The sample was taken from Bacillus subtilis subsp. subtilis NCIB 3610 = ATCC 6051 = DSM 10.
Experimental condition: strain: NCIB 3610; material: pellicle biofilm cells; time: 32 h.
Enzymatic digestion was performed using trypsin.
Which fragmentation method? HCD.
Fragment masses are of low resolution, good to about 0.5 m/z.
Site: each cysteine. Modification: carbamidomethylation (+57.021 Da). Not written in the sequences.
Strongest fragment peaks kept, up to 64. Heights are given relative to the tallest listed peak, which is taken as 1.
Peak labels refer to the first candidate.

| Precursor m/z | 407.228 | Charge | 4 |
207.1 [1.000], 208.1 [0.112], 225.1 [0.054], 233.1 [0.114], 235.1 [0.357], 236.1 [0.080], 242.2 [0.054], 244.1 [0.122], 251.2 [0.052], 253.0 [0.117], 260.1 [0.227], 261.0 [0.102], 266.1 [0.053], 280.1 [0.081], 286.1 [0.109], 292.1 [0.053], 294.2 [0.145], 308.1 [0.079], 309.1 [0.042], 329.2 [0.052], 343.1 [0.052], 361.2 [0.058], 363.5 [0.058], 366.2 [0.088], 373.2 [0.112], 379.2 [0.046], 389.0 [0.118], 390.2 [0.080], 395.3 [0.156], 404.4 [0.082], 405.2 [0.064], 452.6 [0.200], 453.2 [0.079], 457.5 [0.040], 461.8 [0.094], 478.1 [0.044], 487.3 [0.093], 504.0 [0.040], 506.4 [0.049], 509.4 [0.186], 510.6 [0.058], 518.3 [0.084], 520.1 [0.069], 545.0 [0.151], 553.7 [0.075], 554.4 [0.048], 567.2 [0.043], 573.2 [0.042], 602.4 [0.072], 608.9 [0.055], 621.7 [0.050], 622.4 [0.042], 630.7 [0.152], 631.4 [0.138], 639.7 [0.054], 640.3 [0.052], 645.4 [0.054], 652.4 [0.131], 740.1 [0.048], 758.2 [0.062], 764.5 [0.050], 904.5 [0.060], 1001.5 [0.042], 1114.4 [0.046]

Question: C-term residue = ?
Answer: K, lysine.

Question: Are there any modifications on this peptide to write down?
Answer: Modifications to report: none.

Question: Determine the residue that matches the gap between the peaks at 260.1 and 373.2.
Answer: A residue mass of 113.1, that of leucine or isoleucine (L/I), matches the observed gap of 113.1.

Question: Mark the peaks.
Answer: [(207.1, "a2"), (235.1, "b2"), (260.1, "y2"), (373.2, "y3"), (395.3, "y7-H2O++"), (404.4, "y7++"), (461.8, "y8++"), (509.4, "y9-H2O++"), (518.3, "y9++"), (520.1, "b5"), (545.0, "y10-H2O++"), (553.7, "y10++"), (573.2, "b6-H2O"), (652.4, "y6-H2O")]

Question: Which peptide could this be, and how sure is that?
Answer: SFIGDALDHLSPLIK
Confidence: 99%
Other possibilities: none

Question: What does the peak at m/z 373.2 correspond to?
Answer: For m/z 373.2, the assignment is y3: the last 3 residues (LIK), charge 1+.

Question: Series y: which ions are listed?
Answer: y2, y3, y7, y8, y9 and y10.

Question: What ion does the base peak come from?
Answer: m/z 207.1 corresponds to a2, i.e. the first 2 residues (SF), charge 1+, minus CO.